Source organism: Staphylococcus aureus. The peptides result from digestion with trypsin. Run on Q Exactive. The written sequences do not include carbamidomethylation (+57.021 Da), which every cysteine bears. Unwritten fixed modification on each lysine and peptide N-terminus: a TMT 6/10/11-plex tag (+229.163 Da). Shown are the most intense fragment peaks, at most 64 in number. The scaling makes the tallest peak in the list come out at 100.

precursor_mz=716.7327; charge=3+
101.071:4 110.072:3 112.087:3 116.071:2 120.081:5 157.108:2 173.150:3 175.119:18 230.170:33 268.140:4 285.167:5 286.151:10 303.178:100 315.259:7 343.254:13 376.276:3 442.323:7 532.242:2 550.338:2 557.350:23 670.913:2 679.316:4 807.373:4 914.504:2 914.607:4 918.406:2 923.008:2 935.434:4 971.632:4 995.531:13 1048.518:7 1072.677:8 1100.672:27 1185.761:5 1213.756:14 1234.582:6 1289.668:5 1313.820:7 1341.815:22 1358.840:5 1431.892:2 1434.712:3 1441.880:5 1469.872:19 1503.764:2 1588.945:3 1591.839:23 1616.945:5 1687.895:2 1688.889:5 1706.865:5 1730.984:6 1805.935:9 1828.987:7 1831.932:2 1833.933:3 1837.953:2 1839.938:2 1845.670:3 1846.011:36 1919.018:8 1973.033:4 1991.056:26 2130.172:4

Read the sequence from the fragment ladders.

In neutral form, the 3+ precursor at m/z 716.7327 has a mass of 2147.176 Da.

The y series is read from the C-terminus and starts from water plus a proton (19.018):
y1 175.119: +156.101 = R
y2 303.178: +128.059 = Q
y4 532.242: +229.064 = a gap that may be D + N (this step gives no order)
y5 679.316: +147.074 = F
y6 807.373: +128.057 = Q
y7 935.434: +128.061 = Q
y8 1048.518: +113.084 = L/I
y? 1234.582: +186.064 = a gap that may be W, or A + D, or E + G (this step gives no order)
y? 1591.839: +357.257 = K(+229.16)
y? 1706.865: +115.026 = D
y? 1805.935: +99.070 = V
MH+ minus the last y ion: 342.25 = L/I with the terminal +229.16

b ladder from the N-terminus, baseline proton = 1.007:
b1 343.254: +342.247 = L/I with the terminal +229.16
b2 442.323: +99.069 = V
b3 557.350: +115.027 = D
b4 914.607: +357.257 = K(+229.16)
b5 971.632: +57.025 = G
b6 1100.672: +129.040 = E
b7 1213.756: +113.084 = L/I
b8 1341.815: +128.059 = Q
b9 1469.872: +128.057 = Q
b10 1616.945: +147.073 = F
b11 1730.984: +114.039 = N
b12 1846.011: +115.027 = D
Last b ion to MH+ minus water: 284.16 = a gap that may be Q + R (this step gives no order)

LVDKGELQQFNDQR is the matched peptide, and its calculated mass is 2147.174 Da. Telling L from I takes more than these masses.

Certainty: 0.99
What each peak is:
303.178  y2
1846.011  b12
230.170  intact tag
1100.672  b6
557.350  b3
1591.839  y11
1341.815  b8
1469.872  b9
175.119  y1
1213.756  b7
343.254  b1
286.151  y2-NH3
1805.935  y13
1072.677  a6
1048.518  y8
315.259  a1
1828.987  b12-NH3
442.323  b2
1313.820  a8
1730.984  b11
1234.582  y10
1706.865  y12
1185.761  a7
120.081  imm(F)
1616.945  b10
1441.880  a9
285.167  y2-H2O
679.316  y5
914.607  b4
971.632  b5
807.373  y6
935.434  y7
101.071  imm(Q)
112.087  imm(R-NH3)
1588.945  a10
157.108  y1-H2O
918.406  y7-NH3
914.504  b12-H2O++
532.242  y4